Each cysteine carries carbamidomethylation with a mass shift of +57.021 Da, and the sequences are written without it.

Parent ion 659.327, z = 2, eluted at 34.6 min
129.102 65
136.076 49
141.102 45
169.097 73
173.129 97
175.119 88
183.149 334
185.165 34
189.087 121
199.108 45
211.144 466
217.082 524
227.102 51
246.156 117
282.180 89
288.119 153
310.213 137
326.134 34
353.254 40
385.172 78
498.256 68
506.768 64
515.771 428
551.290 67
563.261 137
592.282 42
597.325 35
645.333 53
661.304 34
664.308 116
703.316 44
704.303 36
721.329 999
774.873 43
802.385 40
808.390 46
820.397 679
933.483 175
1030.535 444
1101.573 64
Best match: SEAPLVGTGMEAR
Reliability: firm, 99%
Also possible: n/a
Modified residues: none; Elemental formula: C54H92N16O20S; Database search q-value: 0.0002; Species: Frankia alni; Measured neutral mass: 1316.639 Da; Stretches of unproven order: S1-E2, G9-E11
Fragment ions:
  141.102 int. AP-CO
  169.097 int. AP
  175.119 y1
  183.149 int. PL-CO
  189.087 a2
  211.144 int. PL
  217.082 b2
  246.156 y2
  282.180 int. APL
  288.119 b3
  310.213 int. PLV
  385.172 b4
  498.256 b5
  506.768 y10-H2O(2+)
  515.771 y10(2+)
  551.290 y11(2+)
  563.261 y5
  597.325 b6
  664.308 y6
  703.316 y7-H2O
  704.303 y7-NH3
  721.329 y7
  802.385 y8-H2O
  820.397 y8
  933.483 y9
  1030.535 y10
  1101.573 y11

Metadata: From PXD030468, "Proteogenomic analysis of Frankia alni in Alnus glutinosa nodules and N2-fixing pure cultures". Source organism: Frankia alni. Pellets lysed in LDS buffer with bead-beating, short SDS-PAGE, single-band in-gel reduction, iodoacetamide alkylation and trypsin digestion. NanoLC C18 60 min gradient on a Q Exactive HF, Top20 data-dependent acquisition, spectral counting. Conditions of this sample: strain: ACN14a. The protein sample was treated with trypsin for digestion. Instrument of acquisition: Q Exactive HF.